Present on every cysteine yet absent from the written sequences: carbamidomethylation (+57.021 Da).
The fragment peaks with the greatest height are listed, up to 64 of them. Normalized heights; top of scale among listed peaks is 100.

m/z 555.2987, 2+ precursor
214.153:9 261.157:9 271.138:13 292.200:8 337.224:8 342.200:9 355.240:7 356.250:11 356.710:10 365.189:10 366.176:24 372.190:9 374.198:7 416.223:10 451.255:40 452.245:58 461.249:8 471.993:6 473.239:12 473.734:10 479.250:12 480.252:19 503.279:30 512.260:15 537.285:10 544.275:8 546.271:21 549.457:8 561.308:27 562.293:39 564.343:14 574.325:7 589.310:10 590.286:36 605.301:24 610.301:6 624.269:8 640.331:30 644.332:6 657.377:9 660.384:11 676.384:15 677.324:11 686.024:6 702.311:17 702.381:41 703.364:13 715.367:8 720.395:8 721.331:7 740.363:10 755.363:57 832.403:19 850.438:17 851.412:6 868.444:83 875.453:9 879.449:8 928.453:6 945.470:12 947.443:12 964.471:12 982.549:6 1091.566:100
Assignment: QLLDHLENK (prob. 0.99)
Modifications: none | Chemical formula: C48H80N14O16 | Calculated monoisotopic mass: 1108.5877 Da | Mass error: -4.3 ppm | From protein: UDP-glucose ceramide glucosyltransferase-like 1 (UGGT2, A0AAA9RVW3) | Residues: 1498-1506 | Species: Bos taurus
Peak assignments:
214.153 9 a2
261.157 9 y2
271.138 13 ?
292.200 8 ?
337.224 8 b3-H2O
342.200 9 internal LLD
355.240 7 b3
356.250 11 ?
356.710 10 ?
365.189 10 ?
366.176 24 internal LDH
372.190 9 y3-H2O
374.198 7 ?
416.223 10 b7-H2O 2+
451.255 40 ?
452.245 58 b4-H2O
461.249 8 ?
471.993 6 ?
473.239 12 b8-H2O 2+
473.734 10 b8-NH3 2+
479.250 12 ?
480.252 19 ?
503.279 30 y4
512.260 15 ?
537.285 10 ?
544.275 8 ?
546.271 21 ?
549.457 8 ?
561.308 27 ?
562.293 39 ?
564.343 14 ?
574.325 7 ?
589.310 10 b5-H2O
590.286 36 b5-NH3
605.301 24 ?
610.301 6 ?
624.269 8 ?
640.331 30 y5
644.332 6 ?
657.377 9 ?
660.384 11 ?
676.384 15 ?
677.324 11 ?
686.024 6 ?
702.311 17 ?
702.381 41 b6-H2O
703.364 13 b6-NH3
715.367 8 ?
720.395 8 b6
721.331 7 ?
740.363 10 ?
755.363 57 y6
832.403 19 b7-NH3
850.438 17 y7-H2O
851.412 6 y7-NH3
868.444 83 y7
875.453 9 ?
879.449 8 ?
928.453 6 ?
945.470 12 b8-H2O
947.443 12 ?
964.471 12 ?
982.549 6 ?
1091.566 100 ?

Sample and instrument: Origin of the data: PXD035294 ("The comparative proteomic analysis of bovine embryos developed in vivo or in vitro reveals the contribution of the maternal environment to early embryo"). Material from Bos taurus was analysed. Sample conditions: material: pool of 4 embryos; time: 8-12 cell stage. For digestion, trypsin was used. Spectrometer: timsTOF.